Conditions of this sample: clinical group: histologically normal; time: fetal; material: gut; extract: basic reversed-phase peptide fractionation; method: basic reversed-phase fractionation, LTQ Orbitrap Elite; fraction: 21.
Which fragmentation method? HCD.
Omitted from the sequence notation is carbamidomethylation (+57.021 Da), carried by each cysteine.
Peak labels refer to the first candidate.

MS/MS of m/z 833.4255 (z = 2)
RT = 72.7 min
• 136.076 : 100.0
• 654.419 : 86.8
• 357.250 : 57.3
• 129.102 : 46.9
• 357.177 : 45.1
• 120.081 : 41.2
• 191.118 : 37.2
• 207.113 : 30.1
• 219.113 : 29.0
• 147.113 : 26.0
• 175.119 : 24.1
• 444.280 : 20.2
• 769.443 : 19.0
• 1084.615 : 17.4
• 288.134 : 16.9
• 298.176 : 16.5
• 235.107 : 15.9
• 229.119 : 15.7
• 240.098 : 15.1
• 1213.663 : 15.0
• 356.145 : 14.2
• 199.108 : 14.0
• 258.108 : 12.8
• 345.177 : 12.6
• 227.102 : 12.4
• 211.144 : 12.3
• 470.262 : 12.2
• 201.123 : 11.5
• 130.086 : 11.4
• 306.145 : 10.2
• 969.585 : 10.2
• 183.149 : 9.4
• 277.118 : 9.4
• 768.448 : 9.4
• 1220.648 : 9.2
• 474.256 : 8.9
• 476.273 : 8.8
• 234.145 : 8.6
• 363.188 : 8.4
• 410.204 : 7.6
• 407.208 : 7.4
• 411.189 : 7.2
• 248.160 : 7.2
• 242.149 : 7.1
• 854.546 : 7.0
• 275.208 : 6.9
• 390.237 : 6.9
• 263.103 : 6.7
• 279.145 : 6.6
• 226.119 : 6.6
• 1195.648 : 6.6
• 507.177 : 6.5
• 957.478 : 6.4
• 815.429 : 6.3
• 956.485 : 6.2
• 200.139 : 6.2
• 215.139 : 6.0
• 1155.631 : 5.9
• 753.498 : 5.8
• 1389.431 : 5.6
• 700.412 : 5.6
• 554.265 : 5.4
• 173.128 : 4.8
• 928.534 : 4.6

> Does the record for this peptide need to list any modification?
No, nothing to report.

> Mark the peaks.
y1 +K at 147.113, y3 +PL at 357.250, y4 +S at 444.280, y6 +PL at 654.419, b2 +AF at 219.113, b3 +S at 306.145, y1-H2O at 129.102, y1-NH3 at 130.086, b3-H2O at 288.134, a2 at 191.118, internal-TVP at 298.176, imm F at 120.081

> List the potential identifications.
AFSFEDDTVPLSPLK
Reliability: 0.99

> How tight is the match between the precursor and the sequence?
The computed m/z is 833.4222; the error is therefore +4.0 ppm.